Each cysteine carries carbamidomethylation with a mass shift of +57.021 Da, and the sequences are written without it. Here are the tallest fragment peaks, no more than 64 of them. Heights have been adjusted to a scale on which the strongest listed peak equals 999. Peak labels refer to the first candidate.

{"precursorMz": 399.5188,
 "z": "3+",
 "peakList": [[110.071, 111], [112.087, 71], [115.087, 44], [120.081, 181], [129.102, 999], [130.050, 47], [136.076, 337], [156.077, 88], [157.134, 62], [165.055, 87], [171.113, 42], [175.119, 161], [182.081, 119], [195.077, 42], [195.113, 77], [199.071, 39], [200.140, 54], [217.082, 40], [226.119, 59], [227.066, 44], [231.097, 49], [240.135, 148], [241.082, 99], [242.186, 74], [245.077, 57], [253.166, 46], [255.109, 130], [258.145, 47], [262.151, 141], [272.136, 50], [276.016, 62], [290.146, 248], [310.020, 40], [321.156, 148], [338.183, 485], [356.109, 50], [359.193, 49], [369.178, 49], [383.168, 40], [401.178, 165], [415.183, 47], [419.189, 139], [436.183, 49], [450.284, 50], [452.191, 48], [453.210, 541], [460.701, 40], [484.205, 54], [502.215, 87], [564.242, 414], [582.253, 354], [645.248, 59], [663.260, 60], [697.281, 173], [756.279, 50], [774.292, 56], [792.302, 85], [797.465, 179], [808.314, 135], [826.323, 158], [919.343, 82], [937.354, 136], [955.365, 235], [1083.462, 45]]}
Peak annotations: y1 +Y 182.081; y2 +R 338.183; y3 +D 453.210; y4 +E 582.253; y5 +D 697.281; y6 +E 826.323; y7 +E 955.365; y8 +K 1083.462; b2 +LK 242.186; y2-NH3 321.156; y3-NH3 436.183; y4-H2O 564.242; y6-H2O 808.314; y7-H2O 937.354; int. ED-CO 217.082; int. ED-H2O 227.066; int. KE-H2O 240.135; int. ED 245.077; int. KE 258.145; int. DR 272.136; int. EDR-H2O 383.168; int. EDR 401.178; int. KEED 502.215; immonium R-NH3 112.087; immonium Y 136.076
Suggested sequence: LKEEDEDRY
Confidence: 0.99
Other contenders: nothing close
Chemical formula: C50H77N13O21
Theoretical neutral mass: 1195.5357 Da
Error: -0.9 ppm
Protein match: Large ribosomal subunit protein uL18 (rpl-5, P49405)
Location: 210-218
Species: Caenorhabditis elegans
Observed mass: 1195.535 Da

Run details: The biological source of the sample is Caenorhabditis elegans. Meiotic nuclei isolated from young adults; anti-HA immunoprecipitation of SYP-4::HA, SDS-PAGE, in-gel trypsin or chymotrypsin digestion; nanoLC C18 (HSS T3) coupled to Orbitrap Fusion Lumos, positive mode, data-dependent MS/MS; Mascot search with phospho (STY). Recorded for this sample: strain: syp-4::ha(ie29); gfp::cosa-1(meIs8); genotype: HA-tagged SYP-4, GFP-tagged COSA-1; material: meiotic nuclei from germline; time: young adult (48 hours after L1); medium: peptone-enriched nematode growth medium with E. coli OP50; treatment: bait: anti-HA antibody (SYP-4::HA); extract: anti-HA immunoprecipitation, in-gel digestion. Proteolysis: chymotrypsin.